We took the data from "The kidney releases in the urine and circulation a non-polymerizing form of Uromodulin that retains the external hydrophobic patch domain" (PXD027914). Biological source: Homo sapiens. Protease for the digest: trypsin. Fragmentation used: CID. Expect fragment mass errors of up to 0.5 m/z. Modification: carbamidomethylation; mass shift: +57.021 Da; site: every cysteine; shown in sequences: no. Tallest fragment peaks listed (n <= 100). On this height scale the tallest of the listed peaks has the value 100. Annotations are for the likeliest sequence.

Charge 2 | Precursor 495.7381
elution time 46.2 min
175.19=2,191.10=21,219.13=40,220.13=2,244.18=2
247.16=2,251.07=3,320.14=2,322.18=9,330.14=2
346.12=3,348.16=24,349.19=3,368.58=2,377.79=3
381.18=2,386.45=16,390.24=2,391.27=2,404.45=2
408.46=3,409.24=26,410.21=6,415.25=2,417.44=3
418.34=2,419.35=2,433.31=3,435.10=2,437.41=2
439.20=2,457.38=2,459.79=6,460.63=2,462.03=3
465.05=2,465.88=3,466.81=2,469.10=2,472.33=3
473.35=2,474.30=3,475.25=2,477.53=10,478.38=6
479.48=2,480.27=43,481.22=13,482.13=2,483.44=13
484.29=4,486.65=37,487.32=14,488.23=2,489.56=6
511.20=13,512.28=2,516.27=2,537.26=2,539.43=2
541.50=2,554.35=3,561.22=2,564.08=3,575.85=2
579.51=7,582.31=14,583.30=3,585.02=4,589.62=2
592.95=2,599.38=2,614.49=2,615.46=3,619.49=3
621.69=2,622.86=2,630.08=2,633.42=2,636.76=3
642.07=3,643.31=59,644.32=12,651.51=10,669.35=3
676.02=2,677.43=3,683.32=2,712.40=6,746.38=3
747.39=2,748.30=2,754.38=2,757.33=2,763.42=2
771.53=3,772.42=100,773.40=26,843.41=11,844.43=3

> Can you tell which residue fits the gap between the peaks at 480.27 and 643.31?
They sit 163.04 apart, and that matches tyrosine (Y) (residue mass 163.06).

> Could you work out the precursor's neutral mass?
989.462 Da, calculated as (m/z − 1.00728) × 2.

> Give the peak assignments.
y1 175.19 | a2 191.10 | b2 219.13 | y2 322.18 | b3 348.16 | y3 409.24 | y3+i 410.21 | y4 480.27 | y4+i 481.22 | prec-H2O²⁺ 486.65 | b4 511.20 | b4+i 512.28 | b5 582.31 | b5+i 583.30 | y5 643.31 | y5+i 644.32 | b6 669.35 | y6-H2O 754.38 | y6 772.42 | y6+i 773.40 | y7 843.41 | y7+i 844.43

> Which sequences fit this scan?
  FAEYASFR (99%)